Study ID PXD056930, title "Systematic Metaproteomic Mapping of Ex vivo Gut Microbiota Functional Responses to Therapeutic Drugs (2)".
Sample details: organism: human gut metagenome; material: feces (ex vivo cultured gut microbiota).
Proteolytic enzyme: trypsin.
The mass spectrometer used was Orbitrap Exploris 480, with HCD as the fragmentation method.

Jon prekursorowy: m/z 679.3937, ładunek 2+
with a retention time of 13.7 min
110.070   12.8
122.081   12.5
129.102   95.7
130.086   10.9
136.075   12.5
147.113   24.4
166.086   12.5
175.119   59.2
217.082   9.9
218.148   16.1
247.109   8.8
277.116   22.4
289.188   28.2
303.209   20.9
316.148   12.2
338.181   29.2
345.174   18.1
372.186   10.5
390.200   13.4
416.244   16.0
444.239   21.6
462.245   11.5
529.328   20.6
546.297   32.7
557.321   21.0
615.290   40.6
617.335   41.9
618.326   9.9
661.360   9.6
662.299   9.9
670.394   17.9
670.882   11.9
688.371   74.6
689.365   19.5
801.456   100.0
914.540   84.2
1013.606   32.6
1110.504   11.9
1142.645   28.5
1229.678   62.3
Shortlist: {"KSEVILAAGGEKR": "almost certain, 99%"}
Molecular formula: C58H104N18O19; Error: +0.2 ppm; Backbone bonds with an ion: 10 of 12; Neutral mass: 1356.773 Da
Annotation: 175.12 is y1+, 217.08 is internal-SE, 303.21 is y2+, 316.15 is internal-SEV, 345.17 is b3+, 372.19 is internal-GGEK, 444.24 is b4+, 529.33 is a5+, 546.30 is y5+, 557.32 is b5+, 617.34 is y6+, 670.39 is p-H2O++, 670.88 is p-NH3++, 688.37 is y7+, 801.46 is y8+, 914.54 is y9+, 1013.61 is y10+, 1142.65 is y11+, 1229.68 is y12+